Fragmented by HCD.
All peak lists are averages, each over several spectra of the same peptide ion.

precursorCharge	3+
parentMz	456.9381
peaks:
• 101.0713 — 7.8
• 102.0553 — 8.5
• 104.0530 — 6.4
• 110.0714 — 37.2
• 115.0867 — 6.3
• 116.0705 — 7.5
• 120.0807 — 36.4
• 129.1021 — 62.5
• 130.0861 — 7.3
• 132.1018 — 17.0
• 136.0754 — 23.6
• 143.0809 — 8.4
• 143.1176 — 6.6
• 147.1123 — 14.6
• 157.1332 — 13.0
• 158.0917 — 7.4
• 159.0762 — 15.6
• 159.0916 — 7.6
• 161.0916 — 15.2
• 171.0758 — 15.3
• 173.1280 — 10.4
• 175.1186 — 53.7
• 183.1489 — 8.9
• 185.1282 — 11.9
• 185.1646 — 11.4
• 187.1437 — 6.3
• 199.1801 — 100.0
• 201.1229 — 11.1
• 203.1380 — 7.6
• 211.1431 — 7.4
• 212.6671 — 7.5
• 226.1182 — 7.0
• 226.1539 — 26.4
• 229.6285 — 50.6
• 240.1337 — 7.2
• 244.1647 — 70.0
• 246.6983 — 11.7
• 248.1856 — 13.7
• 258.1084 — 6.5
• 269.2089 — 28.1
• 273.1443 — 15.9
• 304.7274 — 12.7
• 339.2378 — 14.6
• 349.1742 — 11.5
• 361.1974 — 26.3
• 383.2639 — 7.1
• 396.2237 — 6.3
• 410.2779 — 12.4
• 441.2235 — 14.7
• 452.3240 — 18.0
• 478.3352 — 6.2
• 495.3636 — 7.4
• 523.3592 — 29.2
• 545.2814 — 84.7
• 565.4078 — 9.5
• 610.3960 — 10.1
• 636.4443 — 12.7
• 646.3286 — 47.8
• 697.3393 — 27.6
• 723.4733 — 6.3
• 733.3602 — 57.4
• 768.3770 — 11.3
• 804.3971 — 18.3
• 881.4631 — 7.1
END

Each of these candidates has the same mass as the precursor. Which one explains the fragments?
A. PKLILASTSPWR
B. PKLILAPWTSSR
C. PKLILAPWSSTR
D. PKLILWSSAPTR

Option: A; peptide: PKLILASTSPWR.

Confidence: very strong
Explained peaks: y4 545.2814, y6 733.3602, y1 175.1186, y3++ 229.6285, y5 646.3286, b2 226.1539, y2 361.1974, y7 804.3971, b4 452.3240, y4++ 273.1443, y3-NH3 441.2235, b3 339.2378, b6 636.4443, b5 565.4078, immonium W 159.0916, y1-NH3 158.0917, b7 723.4733